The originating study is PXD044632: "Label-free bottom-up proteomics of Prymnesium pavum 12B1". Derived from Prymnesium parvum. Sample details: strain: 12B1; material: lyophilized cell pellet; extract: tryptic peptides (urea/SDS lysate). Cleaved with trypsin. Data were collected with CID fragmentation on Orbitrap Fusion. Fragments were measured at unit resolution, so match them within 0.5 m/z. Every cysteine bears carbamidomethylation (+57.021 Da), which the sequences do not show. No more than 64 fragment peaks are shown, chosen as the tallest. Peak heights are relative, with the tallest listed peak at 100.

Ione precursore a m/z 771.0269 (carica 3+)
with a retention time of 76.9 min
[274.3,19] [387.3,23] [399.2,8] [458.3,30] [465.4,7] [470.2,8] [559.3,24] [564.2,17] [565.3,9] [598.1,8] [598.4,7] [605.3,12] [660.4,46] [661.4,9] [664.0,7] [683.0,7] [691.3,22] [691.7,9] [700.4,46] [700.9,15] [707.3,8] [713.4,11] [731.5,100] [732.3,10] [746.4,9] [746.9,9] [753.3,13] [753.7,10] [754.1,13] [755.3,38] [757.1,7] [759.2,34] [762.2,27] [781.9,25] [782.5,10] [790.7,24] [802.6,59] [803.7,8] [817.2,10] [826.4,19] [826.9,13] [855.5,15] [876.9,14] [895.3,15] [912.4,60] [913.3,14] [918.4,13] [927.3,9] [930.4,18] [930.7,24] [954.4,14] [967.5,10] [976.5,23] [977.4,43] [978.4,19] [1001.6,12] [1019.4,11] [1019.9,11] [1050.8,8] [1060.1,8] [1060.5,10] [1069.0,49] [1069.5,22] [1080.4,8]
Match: QDHEDSSLPADDAQAATTALVR (99%)
Elemental formula: C94H151N29O39
Monoisotopic mass: 2310.0724 Da
Cleavages seen: 14 of 21
Taxon: Prymnesium parvum
Ions assigned: y7 (731.5), b8 (912.4), y8 (802.6), b21 2+ (1069.0), y14 2+ (700.4), y6 (660.4), b14 2+ (755.3), y4 (458.3), y5 (559.3), y9 (930.7), b15 2+ (790.7), y3 (387.3), b13 2+ (691.3), b16 2+ (826.4), y2 (274.3), b8 isotope (913.3), b17 2+ (876.9), y10 (1001.6), b20 2+ (1019.9), y7-H2O (713.4), y7 isotope (732.3), y6 isotope (661.4), b18 2+ (927.3), b11 2+ (598.1), y8 isotope (803.7), b10 (1080.4), y15 2+ (757.1)